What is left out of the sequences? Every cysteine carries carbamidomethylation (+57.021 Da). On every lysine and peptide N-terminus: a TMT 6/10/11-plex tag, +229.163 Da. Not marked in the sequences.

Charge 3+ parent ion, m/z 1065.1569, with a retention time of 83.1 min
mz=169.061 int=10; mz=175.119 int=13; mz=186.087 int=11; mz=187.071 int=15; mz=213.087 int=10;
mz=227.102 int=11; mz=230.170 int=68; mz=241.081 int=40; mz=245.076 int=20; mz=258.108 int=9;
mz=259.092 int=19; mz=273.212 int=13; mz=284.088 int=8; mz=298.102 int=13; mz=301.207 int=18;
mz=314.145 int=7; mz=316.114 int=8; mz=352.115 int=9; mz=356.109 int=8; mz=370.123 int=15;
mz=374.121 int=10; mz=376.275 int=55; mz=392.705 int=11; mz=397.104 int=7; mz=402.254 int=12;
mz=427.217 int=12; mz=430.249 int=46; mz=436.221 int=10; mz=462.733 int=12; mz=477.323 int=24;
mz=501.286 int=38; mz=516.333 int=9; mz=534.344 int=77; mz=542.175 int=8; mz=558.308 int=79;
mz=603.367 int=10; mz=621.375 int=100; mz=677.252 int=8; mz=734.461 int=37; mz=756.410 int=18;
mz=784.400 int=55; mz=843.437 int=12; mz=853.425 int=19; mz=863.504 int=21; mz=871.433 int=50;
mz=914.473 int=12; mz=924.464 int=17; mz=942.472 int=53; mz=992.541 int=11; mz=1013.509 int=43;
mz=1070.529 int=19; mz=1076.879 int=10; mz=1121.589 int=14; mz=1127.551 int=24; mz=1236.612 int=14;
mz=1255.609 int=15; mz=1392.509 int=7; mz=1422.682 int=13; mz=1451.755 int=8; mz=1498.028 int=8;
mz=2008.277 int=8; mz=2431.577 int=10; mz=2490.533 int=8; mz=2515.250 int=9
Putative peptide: AEAGPESAAGGQEEEEGEDEEELSGTK [near certain]
Error: +0.5 ppm
Matched intensity: 86%
Organism: Homo sapiens
Neutral mass: 3192.449 Da
Identified fragments:
mz=169.061 int=10 (int EG-H2O); mz=175.119 int=13 (unassigned); mz=186.087 int=11 (int GQ); mz=187.071 int=15 (int EG); mz=213.087 int=10 (unassigned);
mz=227.102 int=11 (int PE); mz=230.170 int=68 (cleaved tag); mz=241.081 int=40 (int EE-H2O); mz=245.076 int=20 (int ED); mz=258.108 int=9 (int QE);
mz=259.092 int=19 (int EE); mz=273.212 int=13 (a1+); mz=284.088 int=8 (unassigned); mz=298.102 int=13 (int EEG-H2O); mz=301.207 int=18 (b1+);
mz=314.145 int=7 (int AGGQ); mz=316.114 int=8 (int EEG); mz=352.115 int=9 (unassigned); mz=356.109 int=8 (int EDE-H2O); mz=370.123 int=15 (unassigned);
mz=374.121 int=10 (int EDE); mz=376.275 int=55 (y1+); mz=392.705 int=11 (unassigned); mz=397.104 int=7 (unassigned); mz=402.254 int=12 (a2+);
mz=427.217 int=12 (unassigned); mz=430.249 int=46 (b2+); mz=436.221 int=10 (unassigned); mz=462.733 int=12 (unassigned); mz=477.323 int=24 (y2+);
mz=501.286 int=38 (b3+); mz=516.333 int=9 (y3-H2O+); mz=534.344 int=77 (y3+); mz=542.175 int=8 (unassigned); mz=558.308 int=79 (b4+);
mz=603.367 int=10 (y4-H2O+); mz=621.375 int=100 (y4+); mz=677.252 int=8 (unassigned); mz=734.461 int=37 (y5+); mz=756.410 int=18 (a6+);
mz=784.400 int=55 (b6+); mz=843.437 int=12 (a7+); mz=853.425 int=19 (b7-H2O+); mz=863.504 int=21 (y6+); mz=871.433 int=50 (b7+);
mz=914.473 int=12 (a8+); mz=924.464 int=17 (b8-H2O+); mz=942.472 int=53 (b8+); mz=992.541 int=11 (y7+); mz=1013.509 int=43 (b9+);
mz=1070.529 int=19 (b10+); mz=1076.879 int=10 (unassigned); mz=1121.589 int=14 (y8+); mz=1127.551 int=24 (b11+); mz=1236.612 int=14 (y9+);
mz=1255.609 int=15 (b12+); mz=1392.509 int=7 (unassigned); mz=1422.682 int=13 (y11+); mz=1451.755 int=8 (unassigned); mz=1498.028 int=8 (unassigned);
mz=2008.277 int=8 (unassigned); mz=2431.577 int=10 (unassigned); mz=2490.533 int=8 (unassigned); mz=2515.250 int=9 (unassigned)

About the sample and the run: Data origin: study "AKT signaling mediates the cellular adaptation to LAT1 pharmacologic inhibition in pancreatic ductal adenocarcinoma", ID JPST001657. The sample derives from Homo sapiens. Sample conditions: strain: MIA PaCa-2; material: cells. The proteins were cleaved with trypsin. Analysis was carried out on Q Exactive.